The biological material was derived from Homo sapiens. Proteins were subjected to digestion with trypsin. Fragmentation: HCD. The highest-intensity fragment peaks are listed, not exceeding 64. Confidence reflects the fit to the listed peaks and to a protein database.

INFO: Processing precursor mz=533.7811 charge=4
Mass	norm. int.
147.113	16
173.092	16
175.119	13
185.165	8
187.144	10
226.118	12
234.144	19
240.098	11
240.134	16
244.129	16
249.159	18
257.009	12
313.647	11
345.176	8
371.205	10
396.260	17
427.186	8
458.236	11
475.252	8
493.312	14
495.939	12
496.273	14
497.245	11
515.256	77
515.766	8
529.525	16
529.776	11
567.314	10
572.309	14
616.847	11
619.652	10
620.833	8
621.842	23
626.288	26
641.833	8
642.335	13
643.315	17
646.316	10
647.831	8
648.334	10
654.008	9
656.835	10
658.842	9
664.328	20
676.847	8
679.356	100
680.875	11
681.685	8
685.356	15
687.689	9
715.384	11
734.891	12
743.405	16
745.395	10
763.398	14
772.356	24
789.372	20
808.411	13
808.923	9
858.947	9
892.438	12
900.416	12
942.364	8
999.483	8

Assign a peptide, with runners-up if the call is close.
ATDKTFVEKLVQEQGSHSK
Conf.: 0.99

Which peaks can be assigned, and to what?
147.113 y1+, 173.092 b2+, 234.144 y2+, 244.129 int(DK), 313.647 y6-NH3++, 345.176 int(TDK), 371.205 y3+, 458.236 y4+, 497.245 y5-H2O+, 515.256 y5+, 529.525 p-NH3++++, 529.776 p-NH3++++ isotope, 567.314 b10++, 616.847 b11++, 620.833 y11++, 626.288 y6-NH3+, 643.315 y6+, 646.316 b6-H2O+, 654.008 y17+++, 664.328 b6+, 676.847 y12-NH3++, 680.875 b12++, 685.356 y12++, 687.689 y18+++, 734.891 y13++, 745.395 b13++, 763.398 b7+, 772.356 y7+, 858.947 y15++, 892.438 b8+, 900.416 y8+, 999.483 y9+

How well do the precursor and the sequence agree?
Compared with the calculated m/z (533.7800), the error amounts to +2.0 ppm.

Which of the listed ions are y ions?
y1, y2, y3, y4, y5, y6, y7, y8, y9, y11, y12, y13, y15, y17 and y18.

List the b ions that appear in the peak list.
b2, b6, b7, b8, b10, b11, b12 and b13.